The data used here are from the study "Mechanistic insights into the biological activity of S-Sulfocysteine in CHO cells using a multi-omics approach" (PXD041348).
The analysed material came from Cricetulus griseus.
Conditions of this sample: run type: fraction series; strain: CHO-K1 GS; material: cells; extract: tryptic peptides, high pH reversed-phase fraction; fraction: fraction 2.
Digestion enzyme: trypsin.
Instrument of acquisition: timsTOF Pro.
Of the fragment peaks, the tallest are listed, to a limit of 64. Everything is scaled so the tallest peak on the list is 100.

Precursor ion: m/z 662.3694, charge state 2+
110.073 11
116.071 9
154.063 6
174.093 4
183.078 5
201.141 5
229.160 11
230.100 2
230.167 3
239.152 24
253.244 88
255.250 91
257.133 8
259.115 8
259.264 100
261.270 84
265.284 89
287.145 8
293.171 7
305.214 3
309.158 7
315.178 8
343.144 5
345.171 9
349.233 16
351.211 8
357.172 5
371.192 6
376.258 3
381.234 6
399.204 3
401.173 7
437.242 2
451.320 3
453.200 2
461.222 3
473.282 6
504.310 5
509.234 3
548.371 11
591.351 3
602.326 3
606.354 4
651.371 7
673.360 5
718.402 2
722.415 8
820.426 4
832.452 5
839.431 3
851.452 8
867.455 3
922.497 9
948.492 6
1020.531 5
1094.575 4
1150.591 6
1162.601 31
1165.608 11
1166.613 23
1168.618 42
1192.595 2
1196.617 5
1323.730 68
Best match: (tmtpro)-AQFAEAVQR (0.90)
Elemental formula: C52[13C]7H95N15[15N]2O17
Mass error: -1.9 ppm
Share of listed intensity explained: 14%
Bonds covered: 6 of 8
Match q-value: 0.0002
Source protein: E3 UFM1-protein ligase 1 (Ufl1, A0A8C2LM00)
Species: Cricetulus griseus
Observed mass: 1322.724 Da
Residues the ladder does not order: V7-R9
Peak labels: 1323.730 is p, 922.497 is b6, 722.415 is b4, 851.452 is b5, 651.371 is b3, 948.492 is y8, 473.282 is y4, 673.360 is y6, 504.310 is b2, 820.426 is y7, 376.258 is b1, 305.214 is intact tag, 602.326 is y5